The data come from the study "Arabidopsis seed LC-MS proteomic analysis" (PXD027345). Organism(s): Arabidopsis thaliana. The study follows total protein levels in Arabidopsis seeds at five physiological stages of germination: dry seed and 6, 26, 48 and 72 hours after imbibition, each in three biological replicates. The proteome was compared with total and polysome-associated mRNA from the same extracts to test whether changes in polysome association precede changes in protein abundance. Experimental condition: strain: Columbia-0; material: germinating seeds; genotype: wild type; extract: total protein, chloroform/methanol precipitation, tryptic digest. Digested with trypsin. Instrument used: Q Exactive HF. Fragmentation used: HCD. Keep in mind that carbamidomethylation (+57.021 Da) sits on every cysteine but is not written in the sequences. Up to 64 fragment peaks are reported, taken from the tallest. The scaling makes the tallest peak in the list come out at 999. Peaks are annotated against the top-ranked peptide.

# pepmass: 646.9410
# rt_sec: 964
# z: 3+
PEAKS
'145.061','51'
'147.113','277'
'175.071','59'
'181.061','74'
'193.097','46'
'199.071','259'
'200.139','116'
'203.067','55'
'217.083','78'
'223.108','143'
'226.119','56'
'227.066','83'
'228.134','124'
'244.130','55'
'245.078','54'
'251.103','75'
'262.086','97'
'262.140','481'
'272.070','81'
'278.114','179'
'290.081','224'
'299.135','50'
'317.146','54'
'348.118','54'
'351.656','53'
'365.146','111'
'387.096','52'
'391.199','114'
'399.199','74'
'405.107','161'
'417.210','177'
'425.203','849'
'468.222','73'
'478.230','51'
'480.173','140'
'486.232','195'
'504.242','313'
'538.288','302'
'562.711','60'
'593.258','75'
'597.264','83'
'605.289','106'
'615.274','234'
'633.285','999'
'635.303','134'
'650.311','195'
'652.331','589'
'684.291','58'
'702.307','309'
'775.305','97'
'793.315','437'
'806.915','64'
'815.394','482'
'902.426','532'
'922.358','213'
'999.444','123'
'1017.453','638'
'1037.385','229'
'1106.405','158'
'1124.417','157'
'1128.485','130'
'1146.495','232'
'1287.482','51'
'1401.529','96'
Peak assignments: 147.113 -> y1+ +K, 262.140 -> y2+ +D, 425.203 -> y3+ +Y, 538.288 -> y4+ +I, 652.331 -> y5+ +N, 815.394 -> y6+ +Y, 902.426 -> y7+ +S, 1017.453 -> y8+ +D, 1146.495 -> y9+ +E, 417.210 -> b5+, 504.242 -> b6+ +S, 633.285 -> b7+ +E, 317.146 -> b7++, 793.315 -> b8+ +C, 922.358 -> b9+ +E, 1037.385 -> b10+ +D, 1124.417 -> b11+ +S, 562.711 -> b11++, 1287.482 -> b12+ +Y, 1401.529 -> b13+ +N, 244.130 -> y2-H2O+, 635.303 -> y5-NH3+, 999.444 -> y8-H2O+, 1128.485 -> y9-H2O+, 399.199 -> b5-H2O+, 486.232 -> b6-H2O+, 615.274 -> b7-H2O+, 775.305 -> b8-H2O+, 1106.405 -> b11-H2O+, 605.289 -> a7+, 145.061 -> internal GS, 175.071 -> internal SS, 199.071 -> internal SE-H2O, 200.139 -> internal NI-CO, 203.067 -> internal DS, 217.083 -> internal SE, 223.108 -> internal SY-CO, 227.066 -> internal ED-H2O, 228.134 -> internal NI, 245.078 -> internal ED, 251.103 -> internal SY, 262.086 -> internal EC-CO, 272.070 -> internal EC-H2O, 278.114 -> internal YN, 290.081 -> internal EC, 365.146 -> internal SYN, 387.096 -> internal CED-H2O, 391.199 -> internal YNI, 405.107 -> internal CED, 478.230 -> internal SYNI, 480.173 -> internal DSYN
Suggested sequence: KGSGSSECEDSYNIYDK - confident
Calculated monoisotopic mass: 1937.7949 Da
Mass error: +3.2 ppm
Neutral mass: 1937.801 Da
Peptide ends: one end was not made by the enzyme
Order not shown by the fragments: K1-S5